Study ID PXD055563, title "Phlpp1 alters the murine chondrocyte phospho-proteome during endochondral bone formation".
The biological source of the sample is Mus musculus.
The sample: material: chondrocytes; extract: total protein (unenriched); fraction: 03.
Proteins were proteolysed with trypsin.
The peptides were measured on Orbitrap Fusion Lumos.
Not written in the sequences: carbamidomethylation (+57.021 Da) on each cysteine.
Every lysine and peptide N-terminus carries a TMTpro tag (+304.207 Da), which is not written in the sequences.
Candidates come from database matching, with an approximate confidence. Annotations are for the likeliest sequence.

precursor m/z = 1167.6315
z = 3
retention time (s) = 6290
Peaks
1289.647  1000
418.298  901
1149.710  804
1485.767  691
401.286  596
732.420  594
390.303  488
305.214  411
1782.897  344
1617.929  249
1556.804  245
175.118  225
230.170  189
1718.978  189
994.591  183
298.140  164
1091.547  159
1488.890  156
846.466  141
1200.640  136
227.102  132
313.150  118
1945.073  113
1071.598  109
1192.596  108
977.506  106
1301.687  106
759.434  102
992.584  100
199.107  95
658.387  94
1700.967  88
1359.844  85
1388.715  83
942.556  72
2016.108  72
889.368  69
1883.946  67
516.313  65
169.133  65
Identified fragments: 175.118 is y_1; 401.286 is y_3; 516.313 is y_4; 658.387 is y_6; 759.434 is y_7; 846.466 is y_8; 977.506 is y_9; 1091.547 is y_10; 1192.596 is y_11; 1289.647 is y_12; 1388.715 is y_13; 1485.767 is y_14; 1556.804 is y_15; 1782.897 is y_17; 1883.946 is y_18; 418.298 is b_1; 1149.710 is b_5; 1359.844 is b_7; 1488.890 is b_8; 1617.929 is b_9; 1718.978 is b_10; 1945.073 is b_12; 2016.108 is b_13; 1700.967 is b_10-18; 390.303 is a_1; 199.107 is internal-TP; 227.102 is internal-PE; 298.140 is internal-PEA; 313.150 is internal-PTN; 732.420 is internal-PSKD; 942.556 is internal-PSKDPL; 305.214 is cleaved tag
Candidates, best first:
1. IPSKDPLEETPEAPVPTNMSTAADLLR | 99%
Calculated mass: 3499.8729 Da; Explained intensity: 90%; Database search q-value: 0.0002; Protein match: Tensin-2 (Tns2, Q8CGB6); Location: 1236-1262; Organism: Mus musculus; Order not fixed by the main ion series: P2-D5, P6-L7, P11-E12